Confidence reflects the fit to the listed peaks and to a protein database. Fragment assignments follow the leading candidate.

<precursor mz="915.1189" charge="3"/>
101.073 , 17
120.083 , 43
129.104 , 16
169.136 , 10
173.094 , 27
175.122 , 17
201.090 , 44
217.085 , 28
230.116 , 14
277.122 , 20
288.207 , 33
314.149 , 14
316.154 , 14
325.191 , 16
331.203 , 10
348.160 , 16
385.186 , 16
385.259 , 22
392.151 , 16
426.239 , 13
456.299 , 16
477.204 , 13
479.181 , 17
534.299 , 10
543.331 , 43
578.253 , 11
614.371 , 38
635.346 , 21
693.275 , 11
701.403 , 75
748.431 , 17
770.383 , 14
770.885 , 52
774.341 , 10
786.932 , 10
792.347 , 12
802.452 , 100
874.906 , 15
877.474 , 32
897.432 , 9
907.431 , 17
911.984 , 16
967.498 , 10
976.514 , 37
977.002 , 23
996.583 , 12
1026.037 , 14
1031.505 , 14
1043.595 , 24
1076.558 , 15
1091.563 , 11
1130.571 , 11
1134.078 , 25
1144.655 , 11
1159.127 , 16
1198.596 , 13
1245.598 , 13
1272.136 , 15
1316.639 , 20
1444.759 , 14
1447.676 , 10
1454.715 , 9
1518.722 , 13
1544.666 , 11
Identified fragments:
* 175.122 = y1
* 288.207 = y2
* 385.259 = y3
* 456.299 = y4
* 543.331 = y5
* 614.371 = y6
* 701.403 = y7
* 802.452 = y8
* 1043.595 = y10
* 1144.655 = y11
* 1444.759 = y14
* 786.932 = y15++
* 911.984 = y17++
* 1026.037 = y19++
* 1076.558 = y20++
* 1134.078 = y21++
* 1198.596 = y22++
* 1272.136 = y23++
* 201.090 = b2
* 348.160 = b3
* 477.204 = b4
* 693.275 = b6
* 792.347 = b7
* 967.498 = y18-H2O++
* 774.341 = b7-H2O
* 173.094 = a2
* 217.085 = DT internal
* 230.116 = TQ internal
* 277.122 = EF internal
* 316.154 = DTV internal
* 392.151 = FED internal
* 101.073 = Q immonium
* 120.083 = F immonium
Candidate: AEFEDTVESYKN(deam)NATQLTSASAPIR [tentative] / AEFEDTVESYKNN(deam)ATQLTSASAPIR [tentative]
The site of the modification is ambiguous.
Protein: Chemotaxis protein (C122C_1396, A0A9Q3SXC0) | Organism: Leuconostoc gasicomitatum | Observed mass: 2742.335 Da

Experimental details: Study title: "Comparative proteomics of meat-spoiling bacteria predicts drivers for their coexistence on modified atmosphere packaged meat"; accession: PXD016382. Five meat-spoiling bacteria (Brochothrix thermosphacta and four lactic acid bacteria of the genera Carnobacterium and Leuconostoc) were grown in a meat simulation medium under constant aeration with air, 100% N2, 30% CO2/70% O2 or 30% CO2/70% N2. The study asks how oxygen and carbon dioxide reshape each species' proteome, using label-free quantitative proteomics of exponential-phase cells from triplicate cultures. Recorded for this sample: material: bacterial cells; medium: meat simulation medium; time: exponential growth phase. The enzyme used for digestion was trypsin. Instrument used: Q Exactive HF-X. Fragmentation used: HCD.